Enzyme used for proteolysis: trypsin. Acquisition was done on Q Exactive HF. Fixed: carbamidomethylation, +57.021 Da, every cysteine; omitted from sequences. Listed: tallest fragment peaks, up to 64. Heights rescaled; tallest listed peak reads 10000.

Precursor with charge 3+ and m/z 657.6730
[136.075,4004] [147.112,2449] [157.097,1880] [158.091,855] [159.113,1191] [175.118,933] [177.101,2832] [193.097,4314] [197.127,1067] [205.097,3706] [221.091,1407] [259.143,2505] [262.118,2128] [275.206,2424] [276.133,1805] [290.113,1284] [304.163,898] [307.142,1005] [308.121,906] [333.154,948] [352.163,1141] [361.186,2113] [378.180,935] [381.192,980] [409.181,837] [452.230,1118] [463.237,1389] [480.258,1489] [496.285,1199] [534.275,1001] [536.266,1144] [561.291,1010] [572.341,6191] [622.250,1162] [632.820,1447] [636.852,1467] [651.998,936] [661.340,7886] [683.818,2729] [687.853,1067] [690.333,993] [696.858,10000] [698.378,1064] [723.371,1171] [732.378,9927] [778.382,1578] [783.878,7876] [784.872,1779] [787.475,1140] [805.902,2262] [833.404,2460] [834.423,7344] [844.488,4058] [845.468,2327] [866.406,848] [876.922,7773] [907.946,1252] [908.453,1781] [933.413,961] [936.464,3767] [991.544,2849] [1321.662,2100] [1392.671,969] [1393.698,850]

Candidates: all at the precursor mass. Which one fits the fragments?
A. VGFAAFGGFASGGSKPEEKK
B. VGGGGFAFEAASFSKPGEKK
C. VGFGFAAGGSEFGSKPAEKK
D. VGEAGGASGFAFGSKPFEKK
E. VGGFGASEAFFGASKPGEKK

The peptide is VGFGFAAGGSEFGSKPAEKK (C). The number of matched b and y ions is 12 for A, 5 for B, 19 for C, 5 for D and 9 for E.

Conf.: 0.99
Ion assignments: 147.112 [y1] | 275.206 [y2] | 572.341 [y5] | 787.475 [y7] | 844.488 [y8] | 991.544 [y9] | 496.285 [y9(2+)] | 632.820 [y12(2+)] | 1321.662 [y13] | 661.340 [y13(2+)] | 696.858 [y14(2+)] | 732.378 [y15(2+)] | 805.902 [y16(2+)] | 834.423 [y17(2+)] | 907.946 [y18(2+)] | 936.464 [y19(2+)] | 157.097 [b2] | 304.163 [b3] | 361.186 [b4] | 687.853 [y14-18(2+)] | 723.371 [y15-18(2+)] | 561.291 [b6-18] | 833.404 [b10-18] | 651.998 [precursor-17(3+)] | 177.101 [internal-GF-28] | 205.097 [internal-GF] | 262.118 [internal-GFG] | 276.133 [internal-GFA] | 352.163 [internal-FGF] | 908.453 [y18(2+) M+1]